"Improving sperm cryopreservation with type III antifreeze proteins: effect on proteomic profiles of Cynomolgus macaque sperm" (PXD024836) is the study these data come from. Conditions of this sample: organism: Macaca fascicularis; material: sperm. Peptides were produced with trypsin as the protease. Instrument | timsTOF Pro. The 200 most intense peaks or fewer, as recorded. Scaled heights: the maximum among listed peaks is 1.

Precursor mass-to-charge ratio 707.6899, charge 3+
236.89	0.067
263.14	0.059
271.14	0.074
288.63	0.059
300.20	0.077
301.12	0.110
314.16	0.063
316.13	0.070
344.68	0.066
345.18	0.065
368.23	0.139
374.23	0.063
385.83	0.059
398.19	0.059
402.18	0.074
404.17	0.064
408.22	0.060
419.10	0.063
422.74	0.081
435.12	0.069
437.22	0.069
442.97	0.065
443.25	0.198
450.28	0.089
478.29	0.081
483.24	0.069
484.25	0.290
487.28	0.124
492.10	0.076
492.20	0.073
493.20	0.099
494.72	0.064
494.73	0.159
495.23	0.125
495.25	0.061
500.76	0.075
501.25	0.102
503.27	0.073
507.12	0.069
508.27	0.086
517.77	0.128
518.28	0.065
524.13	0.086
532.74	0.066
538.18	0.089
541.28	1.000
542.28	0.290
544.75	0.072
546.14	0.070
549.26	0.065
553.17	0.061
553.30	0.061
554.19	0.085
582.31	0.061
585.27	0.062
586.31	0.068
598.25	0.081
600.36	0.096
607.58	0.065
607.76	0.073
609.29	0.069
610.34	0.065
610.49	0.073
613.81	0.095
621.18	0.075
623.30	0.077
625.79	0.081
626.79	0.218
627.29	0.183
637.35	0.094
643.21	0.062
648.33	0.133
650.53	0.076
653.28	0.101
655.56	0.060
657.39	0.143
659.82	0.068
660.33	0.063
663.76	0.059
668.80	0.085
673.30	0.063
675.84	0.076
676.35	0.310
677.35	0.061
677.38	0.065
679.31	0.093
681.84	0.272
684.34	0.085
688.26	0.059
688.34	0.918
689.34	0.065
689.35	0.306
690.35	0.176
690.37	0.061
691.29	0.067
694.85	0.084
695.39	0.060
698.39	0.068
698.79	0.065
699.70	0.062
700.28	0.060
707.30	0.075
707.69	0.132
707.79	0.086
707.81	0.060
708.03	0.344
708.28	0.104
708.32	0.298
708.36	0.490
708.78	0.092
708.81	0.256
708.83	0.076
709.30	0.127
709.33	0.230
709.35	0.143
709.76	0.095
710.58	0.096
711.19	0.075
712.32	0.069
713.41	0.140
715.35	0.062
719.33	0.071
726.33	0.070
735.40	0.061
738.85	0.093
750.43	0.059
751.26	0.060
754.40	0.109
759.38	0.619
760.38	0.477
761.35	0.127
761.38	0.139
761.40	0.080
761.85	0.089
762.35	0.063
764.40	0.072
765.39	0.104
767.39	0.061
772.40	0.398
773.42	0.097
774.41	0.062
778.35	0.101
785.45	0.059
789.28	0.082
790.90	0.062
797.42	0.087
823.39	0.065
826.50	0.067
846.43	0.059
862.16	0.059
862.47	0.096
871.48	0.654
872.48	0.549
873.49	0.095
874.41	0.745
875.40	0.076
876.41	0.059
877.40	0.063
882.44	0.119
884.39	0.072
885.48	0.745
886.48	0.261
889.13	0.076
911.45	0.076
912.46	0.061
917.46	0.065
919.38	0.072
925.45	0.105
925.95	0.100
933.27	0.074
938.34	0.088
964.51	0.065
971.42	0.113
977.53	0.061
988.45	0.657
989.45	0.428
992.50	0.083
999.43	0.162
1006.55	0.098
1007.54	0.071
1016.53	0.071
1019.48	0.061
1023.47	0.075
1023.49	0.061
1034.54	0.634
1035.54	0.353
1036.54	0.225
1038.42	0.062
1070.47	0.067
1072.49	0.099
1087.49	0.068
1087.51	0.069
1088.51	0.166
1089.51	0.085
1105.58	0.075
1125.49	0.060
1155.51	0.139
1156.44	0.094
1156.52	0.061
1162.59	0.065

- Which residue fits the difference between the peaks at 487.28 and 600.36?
  Peak-to-peak difference 113.08; matches leucine or isoleucine (L/I), residue mass 113.08.

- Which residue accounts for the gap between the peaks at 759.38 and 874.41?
  A gap of 115.03 fits aspartate (D), residue mass 115.03.

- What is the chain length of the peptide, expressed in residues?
  It contains 20 residues.

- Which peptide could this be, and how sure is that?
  {"ASLSKLGDVYVNDAFGTAHR": 0.99}

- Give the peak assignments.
  - y4, 484.25
- y5, 541.28
- y5 2+, 271.14
- y6, 688.34
- y6 2+, 344.68
- y7, 759.38
- y8, 874.41
- y9, 988.45
- y9 2+, 494.73
- y10, 1087.51
- y11 2+, 625.79
- y14 2+, 761.35
- y17 2+, 925.45
- b5, 487.28
- b6, 600.36
- b7, 657.39
- b8, 772.40
- b9, 871.48
- b10, 1034.54
- b10 2+, 517.77
- b13 2+, 681.84
- b15 2+, 790.90
- y9-NH3, 971.42
- b8-H2O, 754.40
- b10-H2O, 1016.53
- a10, 1006.55
- p 3+, 707.69
- int(VY), 263.14
- int(YVND), 492.20
- y9 2+ iso1, 495.23
- b10 2+ iso1, 518.28
- y5 iso1, 542.28
- y6 iso1, 689.35
- y6 iso2, 690.35
- y7 iso1, 760.38
- y14 2+ iso1, 761.85
- y14 2+ iso2, 762.35
- b9 iso1, 872.48
- b9 iso2, 873.49
- y17 2+ iso1, 925.95
- y9 iso1, 989.45
- b10 iso1, 1035.54
- b10 iso2, 1036.54
Another precursor seems to contribute: YPDENGFDAFLK (2+, m/z 708.32): y4 478.29, y7 797.42, y8 911.45, b8 938.34, b10 1156.44